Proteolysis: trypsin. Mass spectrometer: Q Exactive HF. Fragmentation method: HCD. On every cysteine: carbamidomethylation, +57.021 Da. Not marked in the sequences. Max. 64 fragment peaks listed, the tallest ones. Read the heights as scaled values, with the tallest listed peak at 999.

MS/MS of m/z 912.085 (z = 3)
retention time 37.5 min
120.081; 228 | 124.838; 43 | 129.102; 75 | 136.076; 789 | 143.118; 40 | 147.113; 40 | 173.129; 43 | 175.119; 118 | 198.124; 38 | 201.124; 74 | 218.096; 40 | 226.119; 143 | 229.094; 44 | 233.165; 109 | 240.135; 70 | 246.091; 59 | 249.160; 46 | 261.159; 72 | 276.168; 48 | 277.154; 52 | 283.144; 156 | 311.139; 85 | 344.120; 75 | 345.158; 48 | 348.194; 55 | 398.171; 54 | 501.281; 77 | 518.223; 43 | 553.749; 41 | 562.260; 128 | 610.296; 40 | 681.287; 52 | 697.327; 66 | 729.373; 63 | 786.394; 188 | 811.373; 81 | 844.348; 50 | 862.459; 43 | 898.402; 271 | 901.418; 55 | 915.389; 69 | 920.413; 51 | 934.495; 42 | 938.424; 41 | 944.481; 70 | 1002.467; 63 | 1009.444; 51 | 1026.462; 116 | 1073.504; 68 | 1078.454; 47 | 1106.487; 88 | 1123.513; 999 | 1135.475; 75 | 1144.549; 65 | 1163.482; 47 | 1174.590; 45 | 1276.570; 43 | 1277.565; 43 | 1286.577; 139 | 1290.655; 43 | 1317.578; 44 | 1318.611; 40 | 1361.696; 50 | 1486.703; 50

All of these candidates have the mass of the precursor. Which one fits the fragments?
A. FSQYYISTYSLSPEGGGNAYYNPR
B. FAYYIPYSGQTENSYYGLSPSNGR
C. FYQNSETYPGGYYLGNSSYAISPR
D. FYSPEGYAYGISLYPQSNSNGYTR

Candidate D.

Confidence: confident, 99%
Annotation:
120.081 → immonium F
136.076 → immonium Y
173.129 → int. IS-CO
175.119 → y1
198.124 → int. PQ-CO
201.124 → int. IS
226.119 → int. PQ
249.160 → int. LY-CO
276.168 → y2
277.154 → int. LY
283.144 → a2
311.139 → b2
398.171 → b3
518.223 → int. PEGYA
553.749 → y10-NH3++
562.260 → y10++
610.296 → y5
681.287 → b6
697.327 → y6
811.373 → y7
844.348 → b7
898.402 → y8
915.389 → b8
1026.462 → y9
1078.454 → b9
1106.487 → y10-NH3
1123.513 → y10
1135.475 → b10
1286.577 → y11
1317.578 → b12-H2O
1486.703 → y13